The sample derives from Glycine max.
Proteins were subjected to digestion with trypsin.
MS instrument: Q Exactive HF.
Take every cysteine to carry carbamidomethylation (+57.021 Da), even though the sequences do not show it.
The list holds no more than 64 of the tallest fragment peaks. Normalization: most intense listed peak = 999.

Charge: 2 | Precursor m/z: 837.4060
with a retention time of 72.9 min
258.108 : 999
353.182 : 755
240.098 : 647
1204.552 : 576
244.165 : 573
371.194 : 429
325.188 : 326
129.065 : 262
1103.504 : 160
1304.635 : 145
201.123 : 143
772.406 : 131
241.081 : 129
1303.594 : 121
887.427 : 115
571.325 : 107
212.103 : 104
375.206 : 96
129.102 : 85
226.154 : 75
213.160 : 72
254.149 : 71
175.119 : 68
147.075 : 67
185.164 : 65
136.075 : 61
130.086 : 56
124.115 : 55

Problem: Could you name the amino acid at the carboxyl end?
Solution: Lysine (K).

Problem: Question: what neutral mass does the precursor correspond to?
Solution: The m/z less the proton mass (1.00728), all multiplied by 2, is 1672.797 Da.

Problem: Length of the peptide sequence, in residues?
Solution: Its length is 16 residues.

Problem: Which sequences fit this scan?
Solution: {"EQLVTSEDGSGPVMPK": "almost certain"}

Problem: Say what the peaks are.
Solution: 129.102 [y1-H2O] | 130.086 [y1-NH3] | 185.164 [internal LV-CO] | 201.123 [internal VT] | 213.160 [internal LV] | 226.154 [y2-H2O] | 240.098 [b2-H2O] | 241.081 [b2-NH3] | 244.165 [y2] | 254.149 [internal GPV] | 258.108 [b2] | 353.182 [b3-H2O] | 371.194 [b3] | 375.206 [y3] | 571.325 [y5] | 772.406 [y8] | 887.427 [y9] | 1103.504 [b11] | 1204.552 [y12]

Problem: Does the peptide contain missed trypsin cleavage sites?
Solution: There are none.

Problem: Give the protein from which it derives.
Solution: Magnesium-protoporphyrin IX methyltransferase C-terminal domain-containing protein (LOC100819913, I1KP26), residues 195 to 210.